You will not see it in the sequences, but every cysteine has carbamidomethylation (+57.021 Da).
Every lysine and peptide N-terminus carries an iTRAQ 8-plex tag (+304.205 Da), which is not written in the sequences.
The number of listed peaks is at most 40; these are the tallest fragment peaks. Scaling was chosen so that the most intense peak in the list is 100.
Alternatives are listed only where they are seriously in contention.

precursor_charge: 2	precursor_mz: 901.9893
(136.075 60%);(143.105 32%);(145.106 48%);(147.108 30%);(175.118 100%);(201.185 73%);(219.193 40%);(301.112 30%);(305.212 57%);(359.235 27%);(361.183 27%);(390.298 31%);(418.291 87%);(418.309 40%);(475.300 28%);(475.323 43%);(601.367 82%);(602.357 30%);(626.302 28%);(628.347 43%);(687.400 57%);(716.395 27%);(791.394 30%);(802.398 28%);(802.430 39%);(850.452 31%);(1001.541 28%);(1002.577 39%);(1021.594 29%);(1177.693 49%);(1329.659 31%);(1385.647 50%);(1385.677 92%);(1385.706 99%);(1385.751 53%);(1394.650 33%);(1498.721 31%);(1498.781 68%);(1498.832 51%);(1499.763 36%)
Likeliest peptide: LGPDDVSVDIEAIR - 99%
Mods: only the fixed ones
Chemical formula: C71[13C]7H131N20[15N]O27
Precursor error: -4.9 ppm
Explained intensity: 35%
Cleavages seen: 8 of 13
Organism: Felis catus
Measured neutral mass: 1801.964 Da
Order taken from the database: P3-D4, V6-V8, I10-E11, A12-I13
Fragment annotation: 175.118 [y1]; 305.212 [whole tag]; 359.235 [y3]; 390.298 [a1]; 418.291 [b1]; 475.323 [b2]; 601.367 [y5]; 687.400 [b4]; 716.395 [y6]; 802.430 [b5]; 1385.677 [y13]

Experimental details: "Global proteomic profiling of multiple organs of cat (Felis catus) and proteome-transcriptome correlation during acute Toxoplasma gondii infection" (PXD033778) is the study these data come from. The sample was obtained from Felis catus. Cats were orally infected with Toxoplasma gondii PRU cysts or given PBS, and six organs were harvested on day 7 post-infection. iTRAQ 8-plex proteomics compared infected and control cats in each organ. Sample details: time: 7 days post-infection. Proteolysis was carried out with trypsin. Mass spectrometer used: TripleTOF 5600.